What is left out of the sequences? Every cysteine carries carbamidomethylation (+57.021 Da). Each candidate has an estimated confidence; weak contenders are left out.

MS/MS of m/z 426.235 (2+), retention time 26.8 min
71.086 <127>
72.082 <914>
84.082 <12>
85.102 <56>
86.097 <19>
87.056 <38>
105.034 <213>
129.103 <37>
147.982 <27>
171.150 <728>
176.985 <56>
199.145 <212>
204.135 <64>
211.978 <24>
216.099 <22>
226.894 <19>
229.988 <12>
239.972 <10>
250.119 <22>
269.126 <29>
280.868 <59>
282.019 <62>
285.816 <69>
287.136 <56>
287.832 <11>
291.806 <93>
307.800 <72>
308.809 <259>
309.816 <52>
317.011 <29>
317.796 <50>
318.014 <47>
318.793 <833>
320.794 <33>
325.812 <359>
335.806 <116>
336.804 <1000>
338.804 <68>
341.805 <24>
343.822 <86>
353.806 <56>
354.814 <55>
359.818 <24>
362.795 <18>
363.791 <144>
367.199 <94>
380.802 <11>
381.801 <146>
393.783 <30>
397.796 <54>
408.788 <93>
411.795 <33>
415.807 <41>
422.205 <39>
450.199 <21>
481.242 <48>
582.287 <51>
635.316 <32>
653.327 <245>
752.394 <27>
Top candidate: VVATNYGK
Match confidence: confident, 99%
Also possible: nothing close
Modified residues: none | Calculated mass: 850.4549 Da | Intensity explained: 36% | Cleavages seen: 6 of 7 | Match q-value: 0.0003 | Protein: Translation initiation factor, putative (Tc00.1047053511303.60, Q4DSL1) | Species: Trypanosoma cruzi
Labelled peaks:
71.086 <127> unknown
72.082 <914> imm(V)
84.082 <12> imm(K-NH3)
85.102 <56> unknown
86.097 <19> unknown
87.056 <38> imm(N)
105.034 <213> unknown
129.103 <37> y1-H2O
147.982 <27> unknown
171.150 <728> a2
176.985 <56> unknown
199.145 <212> b2
204.135 <64> y2
211.978 <24> unknown
216.099 <22> unknown
226.894 <19> unknown
229.988 <12> unknown
239.972 <10> unknown
250.119 <22> unknown
269.126 <29> int. ATN-H2O
280.868 <59> unknown
282.019 <62> unknown
285.816 <69> unknown
287.136 <56> int. ATN
287.832 <11> unknown
291.806 <93> unknown
307.800 <72> unknown
308.809 <259> unknown
309.816 <52> unknown
317.011 <29> unknown
317.796 <50> unknown
318.014 <47> unknown
318.793 <833> unknown
320.794 <33> unknown
325.812 <359> unknown
335.806 <116> unknown
336.804 <1000> unknown
338.804 <68> unknown
341.805 <24> unknown
343.822 <86> unknown
353.806 <56> unknown
354.814 <55> unknown
359.818 <24> unknown
362.795 <18> unknown
363.791 <144> unknown
367.199 <94> y3
380.802 <11> unknown
381.801 <146> unknown
393.783 <30> unknown
397.796 <54> unknown
408.788 <93> unknown
411.795 <33> unknown
415.807 <41> unknown
422.205 <39> unknown
450.199 <21> int. ATNY
481.242 <48> y4
582.287 <51> y5
635.316 <32> y6-H2O
653.327 <245> y6
752.394 <27> y7

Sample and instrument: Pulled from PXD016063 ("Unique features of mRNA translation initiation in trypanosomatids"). The study covers Leishmania tarentolae and Trypanosoma cruzi strain CL Brener. Proteins were cut into peptides with trypsin. Spectra were acquired on Q Exactive.